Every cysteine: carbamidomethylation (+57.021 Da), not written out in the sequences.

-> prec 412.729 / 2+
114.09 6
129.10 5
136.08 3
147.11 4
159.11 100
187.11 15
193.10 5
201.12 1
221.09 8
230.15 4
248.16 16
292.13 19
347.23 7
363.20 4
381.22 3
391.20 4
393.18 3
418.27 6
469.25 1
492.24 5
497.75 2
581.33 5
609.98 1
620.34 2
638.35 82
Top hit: SVGYAVTK [firm, 99%]
Formula: C37H61N9O12 | Intensity explained: 92% | Bonds covered: 6 of 7 | Protein: Regulator of chromosome condensation (RCC1, P18754) | Position in protein: 355-362 | Measured neutral mass: 823.443 Da
Peak identities: a2 at 159.11, y6 at 638.35, int. GYA at 292.13, y2 at 248.16, b2 at 187.11, int. GY at 221.09, y3 at 347.23, y4 at 418.27, int. GY-CO at 193.10, y1-H2O at 129.10, y5 at 581.33, int. VGYA at 391.20, y1 at 147.11, y2-H2O at 230.15, imm Y at 136.08, y6-H2O at 620.34, y4-NH3 2+ at 201.12

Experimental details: The sample derives from Homo sapiens. The data were collected using HCD fragmentation.